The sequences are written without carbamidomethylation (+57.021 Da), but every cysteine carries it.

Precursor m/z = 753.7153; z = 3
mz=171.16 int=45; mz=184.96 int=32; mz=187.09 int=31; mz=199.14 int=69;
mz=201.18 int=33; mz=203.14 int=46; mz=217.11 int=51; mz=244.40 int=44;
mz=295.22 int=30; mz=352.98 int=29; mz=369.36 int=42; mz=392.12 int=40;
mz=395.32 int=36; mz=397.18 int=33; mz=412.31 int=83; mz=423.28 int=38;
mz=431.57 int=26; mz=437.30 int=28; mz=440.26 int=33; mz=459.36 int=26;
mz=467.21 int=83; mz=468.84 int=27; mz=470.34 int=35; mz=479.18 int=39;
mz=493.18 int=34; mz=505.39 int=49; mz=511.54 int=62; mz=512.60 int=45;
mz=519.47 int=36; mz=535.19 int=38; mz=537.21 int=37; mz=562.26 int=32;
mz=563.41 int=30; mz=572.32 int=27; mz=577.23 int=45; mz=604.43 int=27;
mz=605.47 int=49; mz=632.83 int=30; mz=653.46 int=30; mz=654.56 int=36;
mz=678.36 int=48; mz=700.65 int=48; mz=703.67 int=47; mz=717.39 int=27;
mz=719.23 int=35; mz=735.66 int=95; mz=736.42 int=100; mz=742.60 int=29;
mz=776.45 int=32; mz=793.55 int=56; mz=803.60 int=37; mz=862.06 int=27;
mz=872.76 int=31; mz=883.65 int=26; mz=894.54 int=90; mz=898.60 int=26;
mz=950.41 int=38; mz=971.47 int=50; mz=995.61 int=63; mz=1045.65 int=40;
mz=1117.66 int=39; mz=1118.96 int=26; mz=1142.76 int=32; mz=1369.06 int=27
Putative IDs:
1. VVIFGGGN(deam)GAPFFTTDTTSTLR - favoured, 80%
Fragment ions: {"577.23": "y5", "678.36": "y6", "793.55": "y7", "894.54": "y8", "995.61": "y9", "1142.76": "y10", "872.76": "y17++", "199.14": "b2", "459.36": "b4", "437.30": "b10++", "1117.66": "b12", "632.83": "b13++", "883.65": "b18-H2O++", "171.16": "a2", "717.39": "a8"}

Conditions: Proteolytic enzyme: trypsin. Note that fragmentation was by HCD. The fragment scans are low resolution (about ±0.5 m/z).